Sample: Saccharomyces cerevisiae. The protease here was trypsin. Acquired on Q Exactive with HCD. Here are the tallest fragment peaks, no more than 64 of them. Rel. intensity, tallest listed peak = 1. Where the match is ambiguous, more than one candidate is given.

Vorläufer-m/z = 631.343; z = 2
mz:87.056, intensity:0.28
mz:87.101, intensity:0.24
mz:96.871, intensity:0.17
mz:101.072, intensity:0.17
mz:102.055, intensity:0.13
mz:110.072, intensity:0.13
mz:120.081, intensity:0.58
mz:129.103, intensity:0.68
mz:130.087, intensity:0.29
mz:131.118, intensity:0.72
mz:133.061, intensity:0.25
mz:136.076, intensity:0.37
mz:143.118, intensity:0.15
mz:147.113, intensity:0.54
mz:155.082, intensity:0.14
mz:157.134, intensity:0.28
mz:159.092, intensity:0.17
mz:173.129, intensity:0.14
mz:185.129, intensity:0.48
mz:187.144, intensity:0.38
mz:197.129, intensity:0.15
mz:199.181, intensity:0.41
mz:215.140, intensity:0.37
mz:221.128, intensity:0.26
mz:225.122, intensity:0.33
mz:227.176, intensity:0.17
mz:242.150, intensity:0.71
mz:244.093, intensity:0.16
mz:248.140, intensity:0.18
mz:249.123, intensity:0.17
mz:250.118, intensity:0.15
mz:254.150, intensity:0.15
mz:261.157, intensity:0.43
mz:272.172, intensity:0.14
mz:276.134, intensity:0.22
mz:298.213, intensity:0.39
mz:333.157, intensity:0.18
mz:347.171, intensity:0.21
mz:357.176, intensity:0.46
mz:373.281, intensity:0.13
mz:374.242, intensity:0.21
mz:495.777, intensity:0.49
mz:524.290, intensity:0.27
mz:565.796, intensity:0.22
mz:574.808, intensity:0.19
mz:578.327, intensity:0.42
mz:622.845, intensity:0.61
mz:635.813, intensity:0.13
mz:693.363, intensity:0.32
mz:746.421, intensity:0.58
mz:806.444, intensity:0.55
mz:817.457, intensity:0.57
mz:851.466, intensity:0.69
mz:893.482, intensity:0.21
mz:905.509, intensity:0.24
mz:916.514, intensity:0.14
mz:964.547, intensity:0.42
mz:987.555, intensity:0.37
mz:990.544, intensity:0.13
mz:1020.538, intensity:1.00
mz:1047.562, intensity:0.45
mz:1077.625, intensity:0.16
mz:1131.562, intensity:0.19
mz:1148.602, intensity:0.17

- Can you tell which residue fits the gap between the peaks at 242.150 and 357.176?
  Peak-to-peak difference 115.026; matches aspartate (D), residue mass 115.027.

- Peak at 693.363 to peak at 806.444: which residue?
  Taking the difference yields 113.081, in agreement with leucine or isoleucine (L/I), residue mass 113.084.

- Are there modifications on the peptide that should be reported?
  Negative.

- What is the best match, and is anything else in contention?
  LQDVLDGFINK - near certain, 99%

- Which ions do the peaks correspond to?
  87.056 -> immonium N; 101.072 -> immonium Q; 120.081 -> immonium F; 129.103 -> y1-18; 130.087 -> y1-17; 147.113 -> y1; 225.122 -> b2-17; 242.150 -> b2; 261.157 -> y2; 357.176 -> b3; 374.242 -> y3; 565.796 -> y10-18(2+); 574.808 -> y10(2+); 578.327 -> y5; 693.363 -> y6; 806.444 -> y7; 905.509 -> y8; 1020.538 -> y9; 1131.562 -> y10-17; 1148.602 -> y10

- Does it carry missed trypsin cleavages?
  Count: 0.